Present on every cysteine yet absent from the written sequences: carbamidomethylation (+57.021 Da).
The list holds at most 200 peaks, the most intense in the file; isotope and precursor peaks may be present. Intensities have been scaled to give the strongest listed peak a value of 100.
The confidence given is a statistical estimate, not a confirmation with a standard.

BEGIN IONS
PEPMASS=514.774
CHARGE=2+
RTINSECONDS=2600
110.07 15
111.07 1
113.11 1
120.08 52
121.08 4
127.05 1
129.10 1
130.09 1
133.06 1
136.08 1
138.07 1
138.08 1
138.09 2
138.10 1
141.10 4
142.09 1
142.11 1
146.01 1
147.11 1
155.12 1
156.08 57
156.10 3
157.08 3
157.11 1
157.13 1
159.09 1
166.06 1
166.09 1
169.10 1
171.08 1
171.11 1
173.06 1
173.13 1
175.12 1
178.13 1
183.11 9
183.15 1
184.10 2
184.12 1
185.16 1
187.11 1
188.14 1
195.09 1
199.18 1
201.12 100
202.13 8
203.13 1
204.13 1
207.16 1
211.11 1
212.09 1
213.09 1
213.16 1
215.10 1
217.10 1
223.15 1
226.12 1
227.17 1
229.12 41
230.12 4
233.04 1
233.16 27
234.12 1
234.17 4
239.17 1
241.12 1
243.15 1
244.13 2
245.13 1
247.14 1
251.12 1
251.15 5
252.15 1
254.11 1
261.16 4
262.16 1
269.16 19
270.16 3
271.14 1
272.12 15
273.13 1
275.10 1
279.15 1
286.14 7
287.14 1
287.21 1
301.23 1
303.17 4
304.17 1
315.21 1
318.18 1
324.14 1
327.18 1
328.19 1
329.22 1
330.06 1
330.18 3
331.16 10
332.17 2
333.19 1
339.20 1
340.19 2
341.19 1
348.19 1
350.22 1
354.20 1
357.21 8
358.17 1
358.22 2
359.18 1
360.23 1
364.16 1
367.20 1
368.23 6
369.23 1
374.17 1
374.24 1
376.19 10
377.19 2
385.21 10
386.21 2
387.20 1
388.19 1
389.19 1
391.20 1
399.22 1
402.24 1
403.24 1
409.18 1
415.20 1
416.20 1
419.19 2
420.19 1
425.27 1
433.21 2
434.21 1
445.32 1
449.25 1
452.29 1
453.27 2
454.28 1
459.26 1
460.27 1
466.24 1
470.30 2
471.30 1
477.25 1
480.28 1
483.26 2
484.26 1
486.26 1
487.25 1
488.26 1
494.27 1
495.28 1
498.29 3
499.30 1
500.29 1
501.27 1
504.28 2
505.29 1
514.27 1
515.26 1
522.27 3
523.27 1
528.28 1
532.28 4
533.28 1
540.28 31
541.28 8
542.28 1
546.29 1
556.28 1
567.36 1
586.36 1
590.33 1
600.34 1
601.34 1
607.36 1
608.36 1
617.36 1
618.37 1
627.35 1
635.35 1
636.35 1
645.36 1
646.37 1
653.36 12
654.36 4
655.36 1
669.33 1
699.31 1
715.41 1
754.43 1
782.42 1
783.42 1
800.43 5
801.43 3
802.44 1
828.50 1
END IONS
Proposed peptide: DLFIGDVIH
Confidence: 99%
Bond coverage: 7 of 8 | Protein match: N-acetyllactosaminide beta-1,3-N-acetylglucosaminyltransferase 2 (B3GNT2, Q9NY97) | Position in protein: 269-277 | Order not fixed by the main ion series: D1-L2
Fragment assignments: [(110.07, "H immonium"), (111.07, "H immonium M+1"), (120.08, "F immonium"), (121.08, "F immonium M+1"), (138.07, "y1-H2O"), (156.08, "y1"), (157.08, "y1 M+1"), (171.11, "int IG"), (173.06, "int GD"), (185.16, "int VI-CO"), (187.11, "int DV-CO"), (201.12, "a2"), (202.13, "a2 M+1"), (203.13, "a2 M+2"), (204.13, "a2 M+3"), (211.11, "b2-H2O"), (213.16, "int VI"), (215.10, "int DV"), (229.12, "b2"), (230.12, "b2 M+1"), (233.16, "int LF-CO"), (234.17, "int LF-CO M+1"), (251.15, "y2-H2O"), (252.15, "y2-H2O M+1"), (261.16, "int LF"), (262.16, "int LF M+1"), (269.16, "y2"), (270.16, "y2 M+1"), (272.12, "int GDV"), (273.13, "int GDV M+1"), (286.14, "int IGD"), (287.14, "int IGD M+1"), (318.18, "y6-H2O 2+"), (327.18, "y6 2+"), (328.19, "int DVI"), (348.19, "a3"), (350.22, "y3-H2O"), (358.17, "b3-H2O"), (359.18, "b3-H2O M+1"), (368.23, "y3"), (369.23, "y3 M+1"), (374.24, "int LFI"), (376.19, "b3"), (377.19, "b3 M+1"), (385.21, "int IGDV"), (386.21, "int IGDV M+1"), (433.21, "int FIGD"), (434.21, "int FIGD M+1"), (483.26, "y4"), (484.26, "y4 M+1"), (522.27, "y5-H2O"), (523.27, "y5-H2O M+1"), (528.28, "b5-H2O"), (540.28, "y5"), (541.28, "y5 M+1"), (542.28, "y5 M+2"), (546.29, "b5"), (635.35, "y6-H2O"), (636.35, "y6-H2O M+1"), (653.36, "y6"), (654.36, "y6 M+1"), (782.42, "y7-H2O"), (783.42, "y7-H2O M+1"), (800.43, "y7"), (801.43, "y7 M+1"), (802.44, "y7 M+2")]

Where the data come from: Organism of origin: Homo sapiens. How were the ions fragmented? By HCD.